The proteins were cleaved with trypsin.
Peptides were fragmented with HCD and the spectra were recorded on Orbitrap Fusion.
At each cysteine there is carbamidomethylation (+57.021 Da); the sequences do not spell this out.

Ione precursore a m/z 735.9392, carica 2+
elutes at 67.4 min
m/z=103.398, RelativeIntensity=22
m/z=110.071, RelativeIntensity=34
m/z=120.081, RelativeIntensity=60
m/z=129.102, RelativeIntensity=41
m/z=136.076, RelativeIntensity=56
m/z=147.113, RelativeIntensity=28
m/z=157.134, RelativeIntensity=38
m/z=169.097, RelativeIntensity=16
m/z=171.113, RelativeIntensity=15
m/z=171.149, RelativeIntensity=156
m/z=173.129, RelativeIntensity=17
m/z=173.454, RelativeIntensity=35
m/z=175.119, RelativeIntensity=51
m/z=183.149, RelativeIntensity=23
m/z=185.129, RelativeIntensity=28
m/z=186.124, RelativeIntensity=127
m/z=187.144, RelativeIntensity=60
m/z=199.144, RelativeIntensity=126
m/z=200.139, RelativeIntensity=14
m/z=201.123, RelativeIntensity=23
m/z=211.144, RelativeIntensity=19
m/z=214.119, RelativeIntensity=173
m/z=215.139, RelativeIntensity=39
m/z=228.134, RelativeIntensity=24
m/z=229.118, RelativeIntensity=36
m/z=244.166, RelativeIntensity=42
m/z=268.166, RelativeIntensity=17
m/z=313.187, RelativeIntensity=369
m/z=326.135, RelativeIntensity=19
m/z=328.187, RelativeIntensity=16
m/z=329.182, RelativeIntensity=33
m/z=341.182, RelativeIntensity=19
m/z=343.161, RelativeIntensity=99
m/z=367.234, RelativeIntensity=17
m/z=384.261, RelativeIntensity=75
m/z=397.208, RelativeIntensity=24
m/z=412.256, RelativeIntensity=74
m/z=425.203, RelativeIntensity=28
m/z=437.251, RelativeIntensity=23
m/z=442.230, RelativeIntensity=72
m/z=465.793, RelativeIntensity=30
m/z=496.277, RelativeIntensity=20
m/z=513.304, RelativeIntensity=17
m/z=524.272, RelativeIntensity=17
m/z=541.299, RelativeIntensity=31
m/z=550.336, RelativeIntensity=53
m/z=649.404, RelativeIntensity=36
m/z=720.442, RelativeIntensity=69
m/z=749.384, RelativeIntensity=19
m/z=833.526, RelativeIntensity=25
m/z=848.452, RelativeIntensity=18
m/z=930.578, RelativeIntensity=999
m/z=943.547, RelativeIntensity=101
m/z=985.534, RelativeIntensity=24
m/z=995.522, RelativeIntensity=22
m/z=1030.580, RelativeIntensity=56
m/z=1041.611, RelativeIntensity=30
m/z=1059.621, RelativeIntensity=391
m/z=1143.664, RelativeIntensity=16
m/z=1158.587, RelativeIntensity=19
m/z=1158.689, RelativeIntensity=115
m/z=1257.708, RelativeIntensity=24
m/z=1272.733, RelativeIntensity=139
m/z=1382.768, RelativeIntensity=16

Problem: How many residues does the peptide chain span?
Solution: 13 residues in total.

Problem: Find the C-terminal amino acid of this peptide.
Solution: Arginine, symbol R.

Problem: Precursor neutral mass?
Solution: Mass (neutral) 1469.864 Da, computed as (m/z − 1.00728) × 2.

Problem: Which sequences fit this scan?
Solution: VVNVEPIAVLYVR (confidence 99%)

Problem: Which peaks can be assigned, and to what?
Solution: 175.119 y1; 437.251 y3; 550.336 y4; 649.404 y5; 720.442 y6; 833.526 y7; 930.578 y8; 465.793 y8(2+); 1059.621 y9; 1158.689 y10; 1272.733 y11; 199.144 b2; 313.187 b3; 412.256 b4; 541.299 b5; 1041.611 y9-H2O; 524.272 b5-NH3; 171.149 a2; 384.261 a4; 513.304 a5; 171.113 int(AV); 183.149 int(PI-CO); 186.124 int(VN-CO); 201.123 int(VE-CO); 211.144 int(PI); 214.119 int(VN); 229.118 int(VE); 343.161 int(NVE); 442.230 int(VNVE); 136.076 imm Y
Apparently also in the isolation window: ALQYFVDNYLPK (2+), giving 147.113 y1; 185.129 b2; 244.166 y2; 749.384 y6; 848.452 y7; 995.522 y8; 1158.587 y9